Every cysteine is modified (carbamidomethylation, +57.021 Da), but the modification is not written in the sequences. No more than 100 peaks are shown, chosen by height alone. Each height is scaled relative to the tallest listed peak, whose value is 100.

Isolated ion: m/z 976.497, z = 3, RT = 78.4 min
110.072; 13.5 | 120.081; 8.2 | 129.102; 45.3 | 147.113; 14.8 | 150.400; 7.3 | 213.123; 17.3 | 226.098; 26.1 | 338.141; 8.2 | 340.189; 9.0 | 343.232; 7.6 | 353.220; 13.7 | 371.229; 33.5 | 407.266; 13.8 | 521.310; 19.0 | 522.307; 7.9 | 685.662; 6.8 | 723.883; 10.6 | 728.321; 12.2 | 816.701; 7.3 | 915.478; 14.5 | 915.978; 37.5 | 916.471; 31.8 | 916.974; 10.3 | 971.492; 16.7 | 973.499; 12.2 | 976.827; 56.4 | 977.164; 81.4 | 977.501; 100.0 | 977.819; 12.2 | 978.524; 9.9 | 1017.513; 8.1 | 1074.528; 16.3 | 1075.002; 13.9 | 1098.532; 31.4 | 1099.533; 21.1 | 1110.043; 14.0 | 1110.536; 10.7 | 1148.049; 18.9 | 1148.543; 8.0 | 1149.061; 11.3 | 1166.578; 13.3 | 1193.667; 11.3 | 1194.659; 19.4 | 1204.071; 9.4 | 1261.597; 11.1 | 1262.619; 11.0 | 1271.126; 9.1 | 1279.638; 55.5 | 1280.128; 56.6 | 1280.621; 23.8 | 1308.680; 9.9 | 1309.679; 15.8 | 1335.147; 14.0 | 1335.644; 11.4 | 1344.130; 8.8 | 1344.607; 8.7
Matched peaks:
* 129.102 = y(1)-H2O
* 371.229 = b(3)
* 1098.532 = b(10)
* 1099.533 = b(10) iso1
* 521.310 = y(4)
* 1309.679 = y(12) iso1
* 147.113 = y(1)
* 915.478 = y(17)++
* 1335.147 = y(25)-NH3++
* 407.266 = y(3)
* 353.220 = b(3)-H2O
* 110.072 = immonium H
* 1335.644 = y(25)-NH3++ iso1
* 1193.667 = y(11)
* 1308.680 = y(12)
* 340.189 = internal IEP
* 120.081 = immonium F
* 343.232 = a(3)
Candidate peptides:
1) KIEPELASDDPVTSHDSSTNGLINFIK (90%)
Modifications: none
Theoretical neutral mass: 2926.4560 Da
Bond coverage: 7 of 26
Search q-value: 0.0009
Protein match: Glucose-6-phosphate isomerase (GPI, A0ABM5EUY0)
Location: 523-549
Organism: Pogona vitticeps
Residues the ladder does not order: K1-E3, P4-D10, P11-H15, S17-I23, F25-I26

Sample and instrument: The study covers Anolis carolinensis and Pogona vitticeps. The sample: material: back skin. Digestion enzyme: trypsin. Instrument: Orbitrap Exploris 480; fragmentation: HCD.